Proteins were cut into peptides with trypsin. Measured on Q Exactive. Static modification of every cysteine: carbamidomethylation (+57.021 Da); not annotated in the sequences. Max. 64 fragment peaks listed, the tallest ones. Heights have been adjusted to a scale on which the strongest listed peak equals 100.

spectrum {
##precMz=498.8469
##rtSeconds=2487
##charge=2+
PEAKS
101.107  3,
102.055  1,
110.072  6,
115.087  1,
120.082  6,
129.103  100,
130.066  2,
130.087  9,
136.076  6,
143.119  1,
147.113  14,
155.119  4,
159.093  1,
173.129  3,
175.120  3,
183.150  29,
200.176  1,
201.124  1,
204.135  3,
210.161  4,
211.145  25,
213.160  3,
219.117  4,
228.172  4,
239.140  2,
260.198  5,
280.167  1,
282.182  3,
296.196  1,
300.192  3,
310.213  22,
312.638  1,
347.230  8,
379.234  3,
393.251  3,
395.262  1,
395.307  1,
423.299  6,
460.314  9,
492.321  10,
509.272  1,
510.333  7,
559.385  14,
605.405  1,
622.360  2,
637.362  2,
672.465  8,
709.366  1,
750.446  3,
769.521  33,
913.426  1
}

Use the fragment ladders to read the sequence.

Precursor record: m/z 498.8469 | charge 2+ | neutral mass 995.679 Da.

y series, C-terminal end first, starting from the mass of water plus a proton (19.018):
y1 147.113: +128.095 = K
y2 260.198: +113.085 = L/I
y3 347.230: +87.032 = S
y4 460.314: +113.084 = L/I
y5 559.385: +99.071 = V
y6 672.465: +113.080 = L/I
y7 769.521: +97.056 = P
Spacing between the final y ion and MH+: 227.17 = a gap that fits K + V (order open)

Partial sequence: [227.17 Da]PLVLSLK. L stands for leucine or isoleucine, which have the same mass.

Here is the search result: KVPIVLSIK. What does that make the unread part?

KV accounts for the 227.17 gap (calc. 227.163).
Total: 995.674 Da calculated, 995.679 Da from the precursor.

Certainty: 0.99
Fragment matches:
147.113 y1
260.198 y2
347.230 y3
460.314 y4
559.385 y5
672.465 y6
769.521 y7
228.172 b2
129.103 y1-H2O
130.087 y1-NH3
210.161 b2-H2O
211.145 b2-NH3
101.107 a1
200.176 a2
282.182 int VLS-H2O
300.192 int VLS
310.213 int VPI
423.299 int PIVL
510.333 int PIVLS